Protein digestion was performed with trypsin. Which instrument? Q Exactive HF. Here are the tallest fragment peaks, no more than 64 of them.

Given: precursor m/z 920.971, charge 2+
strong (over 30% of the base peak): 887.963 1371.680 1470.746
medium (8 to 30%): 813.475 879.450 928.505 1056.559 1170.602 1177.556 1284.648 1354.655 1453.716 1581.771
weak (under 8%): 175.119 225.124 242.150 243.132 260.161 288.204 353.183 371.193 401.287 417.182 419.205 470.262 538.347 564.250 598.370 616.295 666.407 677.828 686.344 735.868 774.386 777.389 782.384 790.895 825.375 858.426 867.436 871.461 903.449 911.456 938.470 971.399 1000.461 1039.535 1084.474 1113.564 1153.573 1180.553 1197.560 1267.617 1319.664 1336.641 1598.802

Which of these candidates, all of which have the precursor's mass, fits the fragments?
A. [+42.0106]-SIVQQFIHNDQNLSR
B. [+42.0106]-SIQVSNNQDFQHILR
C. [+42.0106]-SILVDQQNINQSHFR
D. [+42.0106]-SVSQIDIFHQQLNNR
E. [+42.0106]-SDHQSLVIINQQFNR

Option B, [+42.0106]-SIQVSNNQDFQHILR. b and y ions matched in the spectrum: 6 for A, 17 for B, 3 for C, 2 for D and 1 for E.

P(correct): 0.99
Matched peaks: 1371.680 = y11, 1470.746 = y12, 1354.655 = y11-NH3, 1284.648 = y10, 813.475 = y6, 1170.602 = y9, 928.505 = y7, 1056.559 = y8, 1453.716 = y12-NH3, 1581.771 = y13-NH3, 1598.802 = y13, 1267.617 = y10-NH3, 538.347 = y4, 371.193 = b3, 225.124 = b2-H2O, 666.407 = y5, 242.150 = int IQ, 1039.535 = y8-NH3, 1153.573 = y9-NH3, 790.895 = y13-H2O^2, 677.828 = y11-NH3^2, 470.262 = b4, 401.287 = y3, 288.204 = y2, 686.344 = y11^2, 243.132 = b2, 175.119 = y1, 353.183 = b3-H2O